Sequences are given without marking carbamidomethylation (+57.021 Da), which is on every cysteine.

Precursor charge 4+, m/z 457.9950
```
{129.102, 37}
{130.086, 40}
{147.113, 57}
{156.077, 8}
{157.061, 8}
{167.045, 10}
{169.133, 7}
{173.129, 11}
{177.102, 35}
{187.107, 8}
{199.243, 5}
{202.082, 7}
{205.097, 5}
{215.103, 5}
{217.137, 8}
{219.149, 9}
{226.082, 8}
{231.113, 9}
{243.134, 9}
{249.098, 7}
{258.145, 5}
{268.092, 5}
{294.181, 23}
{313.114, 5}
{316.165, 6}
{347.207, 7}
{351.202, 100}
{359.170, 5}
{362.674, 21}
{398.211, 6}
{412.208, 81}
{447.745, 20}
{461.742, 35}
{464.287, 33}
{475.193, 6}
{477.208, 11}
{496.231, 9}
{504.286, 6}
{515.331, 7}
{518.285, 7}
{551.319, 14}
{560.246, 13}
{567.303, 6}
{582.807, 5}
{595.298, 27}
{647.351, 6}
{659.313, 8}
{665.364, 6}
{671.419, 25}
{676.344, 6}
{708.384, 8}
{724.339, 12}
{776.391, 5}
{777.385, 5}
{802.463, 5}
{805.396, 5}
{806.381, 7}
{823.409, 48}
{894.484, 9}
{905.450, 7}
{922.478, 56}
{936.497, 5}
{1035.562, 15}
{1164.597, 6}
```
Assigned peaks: -
Candidates: unknown

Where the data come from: Sampled organism(s): Rattus norvegicus. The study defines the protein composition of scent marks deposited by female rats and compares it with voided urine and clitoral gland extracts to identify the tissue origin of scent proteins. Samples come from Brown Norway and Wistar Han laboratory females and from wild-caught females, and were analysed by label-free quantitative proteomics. The sample: method: nanoLC-MS/MS, data-dependent acquisition, label-free. The enzyme used for digestion was trypsin.